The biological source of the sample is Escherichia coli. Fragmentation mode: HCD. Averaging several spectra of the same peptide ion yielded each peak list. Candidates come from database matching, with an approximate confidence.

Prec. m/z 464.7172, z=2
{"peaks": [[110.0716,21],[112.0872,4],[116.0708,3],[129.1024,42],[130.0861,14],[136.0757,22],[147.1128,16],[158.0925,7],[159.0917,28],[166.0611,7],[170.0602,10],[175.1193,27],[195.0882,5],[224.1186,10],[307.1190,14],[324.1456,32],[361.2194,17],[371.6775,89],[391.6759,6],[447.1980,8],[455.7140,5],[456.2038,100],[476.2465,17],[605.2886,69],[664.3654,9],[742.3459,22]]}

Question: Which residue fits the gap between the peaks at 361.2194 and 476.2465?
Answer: With a residue mass of 115.0269, aspartate (D) matches the gap of 115.0271.

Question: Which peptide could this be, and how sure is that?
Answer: WHEDSVR (confidence 99%)

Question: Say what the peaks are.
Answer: parent-NH3^2+ (456.2038), y6^2+ (371.6775), y5 (605.2886), b2 (324.1456), Imm-W (159.0917), y1 (175.1193), y6 (742.3459), Imm-H (110.0716), y3 (361.2194), y4 (476.2465), y1-NH3 (158.0925), parent-H2O^2+ (455.7140), Imm-R-NH3 (112.0872)

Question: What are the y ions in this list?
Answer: y1, y3, y4, y5 and y6.

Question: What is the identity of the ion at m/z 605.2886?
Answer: The ion observed at m/z 605.2886 is y5. It represents the last 5 residues (EDSVR), charge 1+.

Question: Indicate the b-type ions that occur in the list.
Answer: b2.